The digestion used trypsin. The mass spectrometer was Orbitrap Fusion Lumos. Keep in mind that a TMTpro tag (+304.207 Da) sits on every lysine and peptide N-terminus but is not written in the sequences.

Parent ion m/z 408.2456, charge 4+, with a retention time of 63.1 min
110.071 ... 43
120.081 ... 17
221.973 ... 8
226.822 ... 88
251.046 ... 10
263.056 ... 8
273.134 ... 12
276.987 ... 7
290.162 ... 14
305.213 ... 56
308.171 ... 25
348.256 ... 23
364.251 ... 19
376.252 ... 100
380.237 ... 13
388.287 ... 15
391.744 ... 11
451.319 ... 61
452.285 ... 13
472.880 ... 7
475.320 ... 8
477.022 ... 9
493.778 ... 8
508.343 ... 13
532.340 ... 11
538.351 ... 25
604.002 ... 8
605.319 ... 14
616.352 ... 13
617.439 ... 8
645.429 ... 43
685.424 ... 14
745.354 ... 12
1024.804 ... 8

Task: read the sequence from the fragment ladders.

Converting the precursor at m/z 408.2456 (4+) to neutral mass gives 1628.953 Da.

Take water plus a proton (19.018) as the start and read the y series from the C-terminus:
y1 451.319: +432.301 = K(+304.21)
y2 538.351: +87.032 = S
y3 685.424: +147.073 = F
From the last y ion to the intact peptide (MH+): 944.54 = unidentified residues

In the b series, reading runs from the N-terminus and begins at a proton (1.007):
b1 376.252: +375.245 = A with the terminal +304.21
b2 475.320: +99.068 = V
b3 532.340: +57.020 = G
b4 645.429: +113.089 = L/I

Given the precursor mass, the b ion at 645.429 and the y ion at 685.424 break bonds that are 300.11 apart: a gap that could be H + Y, or N + W

Putting the steps together: AVGL[300.11]FSK. This is not a full sequence. Each L may be isoleucine.

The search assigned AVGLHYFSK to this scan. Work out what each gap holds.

Gap 300.11 -> HY (300.122)
The peptide's calculated mass is 1628.954 Da.

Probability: 99%
Annotation: y1+ +K at 451.319 | y2+ +S at 538.351 | y3+ +F at 685.424 | b1+ +A at 376.252 | b2+ +V at 475.320 | b3+ +G at 532.340 | b4+ +L at 645.429 | b5++ +H at 391.744 | a1+ at 348.256 | internal-GLH at 308.171 | H immonium at 110.071 | F immonium at 120.081 | intact tag at 305.213